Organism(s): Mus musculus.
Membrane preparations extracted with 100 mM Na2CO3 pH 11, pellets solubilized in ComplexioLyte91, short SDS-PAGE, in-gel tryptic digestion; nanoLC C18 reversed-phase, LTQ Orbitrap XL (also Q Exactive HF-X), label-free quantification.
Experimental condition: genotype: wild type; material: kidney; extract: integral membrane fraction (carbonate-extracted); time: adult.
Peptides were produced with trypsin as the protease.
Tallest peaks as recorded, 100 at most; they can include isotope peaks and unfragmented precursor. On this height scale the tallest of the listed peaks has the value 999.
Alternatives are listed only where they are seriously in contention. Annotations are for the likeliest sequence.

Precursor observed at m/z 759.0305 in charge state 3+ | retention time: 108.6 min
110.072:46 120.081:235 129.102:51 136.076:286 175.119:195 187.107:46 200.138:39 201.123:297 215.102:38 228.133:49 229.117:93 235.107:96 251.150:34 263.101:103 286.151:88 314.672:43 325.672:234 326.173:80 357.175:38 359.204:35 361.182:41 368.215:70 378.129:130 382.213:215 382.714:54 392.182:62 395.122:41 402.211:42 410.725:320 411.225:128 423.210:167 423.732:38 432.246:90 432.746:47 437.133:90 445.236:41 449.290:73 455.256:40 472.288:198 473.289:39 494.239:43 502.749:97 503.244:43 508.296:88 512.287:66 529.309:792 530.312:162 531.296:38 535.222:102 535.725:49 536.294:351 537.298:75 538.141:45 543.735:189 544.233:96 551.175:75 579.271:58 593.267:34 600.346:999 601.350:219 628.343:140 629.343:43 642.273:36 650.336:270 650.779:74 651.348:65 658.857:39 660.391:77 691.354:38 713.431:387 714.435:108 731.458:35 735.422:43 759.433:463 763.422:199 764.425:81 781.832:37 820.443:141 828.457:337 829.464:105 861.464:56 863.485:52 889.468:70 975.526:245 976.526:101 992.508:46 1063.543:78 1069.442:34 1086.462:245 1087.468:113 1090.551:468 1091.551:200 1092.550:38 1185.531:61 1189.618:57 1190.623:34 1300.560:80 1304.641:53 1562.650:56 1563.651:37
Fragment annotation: y6+ 600.346, y5+ 529.309, y10+ 1090.551, y7+ 713.431, b4+ 536.294, y8+ 828.457, b7++ 410.725, internal SI 201.123, b5+ 650.336, y9+ 975.526, b9+ 1086.462, immonium F 120.081, b5++ 325.672, y6+ 13C 601.350, b6++ 382.213, y10+ 13C 1091.551, b6+ 763.422, y4+ 472.288, y1+ 175.119, b9++ 543.735, b3+ 423.210, y5+ 13C 530.312, b7+ 820.443, internal DFD 378.129, b7++ 13C 411.225, b9+ 13C 1087.468, y7+ 13C 714.435, y8+ 13C 829.464, internal DF 263.101, b9-NH3++ 535.222, y9+ 13C 976.526, b9++ 13C 544.233, internal DF-CO 235.107, internal DI 229.117, internal LGC(triox)D 437.133, b2+ 286.151, a4+ 508.296, b6+ 13C 764.425, b5++ 13C 326.173, b11+ 1300.560, b4+ 13C 537.298, b11++ 650.779, y5-NH3+ 512.287, b10+ 1185.531, y11+ 1189.618, b13+ 1562.650, b6++ 13C 382.714, y12+ 1304.641, y4-NH3++ 228.133, b9-NH3++ 13C 535.725, immonium H 110.072, internal DV-CO 187.107, a6+ 735.422, internal EHIN 494.239, b7-NH3++ 402.211, y4-NH3+ 455.256, y4+ 13C 473.289, internal DV 215.102, internal DIAG 357.175, y10+ 13C2 1092.550, b13+ 13C 1563.651, b13++ 781.832, b11-NH3++ 642.273, y11+ 13C 1190.623, internal HI 251.150, b10++ 593.267, b9-NH3+ 1069.442
Best match: REHINLGC(triox)DVDFDIAGPSIR
Confidence: 90%
Chemical formula: C95H151N29O34S
Calculated mass: 2274.0699 Da
Precursor error: -0.1 ppm
Intensity explained: 80%
Bond coverage: 16 of 19
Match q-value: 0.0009
Organism: Mus musculus
Order not fixed by the main ion series: R1-E2, P17-I19